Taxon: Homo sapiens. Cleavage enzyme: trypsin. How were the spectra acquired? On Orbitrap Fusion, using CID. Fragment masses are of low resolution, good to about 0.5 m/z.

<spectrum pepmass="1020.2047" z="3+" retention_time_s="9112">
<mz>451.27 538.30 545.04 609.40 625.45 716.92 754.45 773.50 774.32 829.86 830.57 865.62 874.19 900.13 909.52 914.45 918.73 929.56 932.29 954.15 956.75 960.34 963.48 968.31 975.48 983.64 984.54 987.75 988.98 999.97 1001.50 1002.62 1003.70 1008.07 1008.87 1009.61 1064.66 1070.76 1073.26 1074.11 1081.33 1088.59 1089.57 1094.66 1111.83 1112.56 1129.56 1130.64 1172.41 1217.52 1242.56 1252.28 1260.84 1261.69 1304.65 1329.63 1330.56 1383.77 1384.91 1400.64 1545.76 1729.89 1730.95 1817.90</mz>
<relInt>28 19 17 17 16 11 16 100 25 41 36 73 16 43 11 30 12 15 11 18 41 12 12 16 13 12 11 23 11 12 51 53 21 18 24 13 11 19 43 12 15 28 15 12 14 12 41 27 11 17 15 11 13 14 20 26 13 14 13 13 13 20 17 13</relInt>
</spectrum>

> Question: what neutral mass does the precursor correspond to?
Take the m/z, subtract 1.00728, multiply what remains by 3, and you get 3057.592 Da.

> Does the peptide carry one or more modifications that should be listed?
Yes, it is modified: a TMTpro tag on the N-terminus, carbamidomethylation on C18 and a TMTpro tag on K22.

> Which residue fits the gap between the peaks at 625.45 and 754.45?
Observed 129.00, residue mass 129.04, matched to glutamate (E).

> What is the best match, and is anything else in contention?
{"(tmtpro)-DAWVQAIESQILASLQSC(cam)ESSK(tmtpro)": "99%"}

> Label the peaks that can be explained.
y1+ at 451.27, y2+ at 538.30, b8++ at 609.40, y3+ at 625.45, y4+ at 754.45, b11++ at 773.50, b12++ at 829.86, b13++ at 865.62, b14-H2O++ at 900.13, y5+ at 914.45, b15-H2O++ at 956.75, b6+ at 975.48, y6+ at 1001.50, b17++ at 1073.26, b7+ at 1088.59, b7+ isotope at 1089.57, y7+ at 1129.56, y7+ isotope at 1130.64, b8+ or b19++ at 1217.52, y8+ at 1242.56, b20-H2O++ at 1252.28, b9+ or b21++ at 1304.65, y9+ at 1329.63, y9+ isotope at 1330.56, y10+ at 1400.64, b11+ at 1545.76, b13+ at 1729.89, b13+ isotope at 1730.95